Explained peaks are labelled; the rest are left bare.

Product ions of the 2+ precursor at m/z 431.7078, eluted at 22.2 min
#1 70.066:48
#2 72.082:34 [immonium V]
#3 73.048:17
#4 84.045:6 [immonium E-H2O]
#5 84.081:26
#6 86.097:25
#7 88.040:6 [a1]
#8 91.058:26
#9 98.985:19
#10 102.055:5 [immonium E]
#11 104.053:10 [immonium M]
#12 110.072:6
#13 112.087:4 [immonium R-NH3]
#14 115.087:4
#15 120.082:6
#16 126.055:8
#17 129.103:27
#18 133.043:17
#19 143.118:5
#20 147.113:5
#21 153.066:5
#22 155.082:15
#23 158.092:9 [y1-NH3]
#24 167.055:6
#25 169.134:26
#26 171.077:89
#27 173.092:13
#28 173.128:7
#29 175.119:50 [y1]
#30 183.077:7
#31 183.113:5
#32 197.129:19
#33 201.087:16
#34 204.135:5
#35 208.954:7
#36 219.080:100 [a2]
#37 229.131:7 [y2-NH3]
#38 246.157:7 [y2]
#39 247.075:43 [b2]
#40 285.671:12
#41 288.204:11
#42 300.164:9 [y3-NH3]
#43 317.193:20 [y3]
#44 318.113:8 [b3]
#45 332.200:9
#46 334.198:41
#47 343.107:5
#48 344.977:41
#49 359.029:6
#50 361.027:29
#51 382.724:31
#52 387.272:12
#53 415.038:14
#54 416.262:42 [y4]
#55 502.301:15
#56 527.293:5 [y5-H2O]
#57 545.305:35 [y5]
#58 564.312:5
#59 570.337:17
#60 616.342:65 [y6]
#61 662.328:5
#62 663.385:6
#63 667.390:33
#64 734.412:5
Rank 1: DMAEVAAR 0.99
Mods: none
Theoretical neutral mass: 861.4015 Da
Mass error: -0.5 ppm
Backbone bonds with an ion: 6 of 7
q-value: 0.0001

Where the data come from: Sample species: Frankia alni ACN14a. The sample: strain: ACN14a. Enzymatic digestion was performed using trypsin. The mass spectrometer used for acquisition was Q Exactive.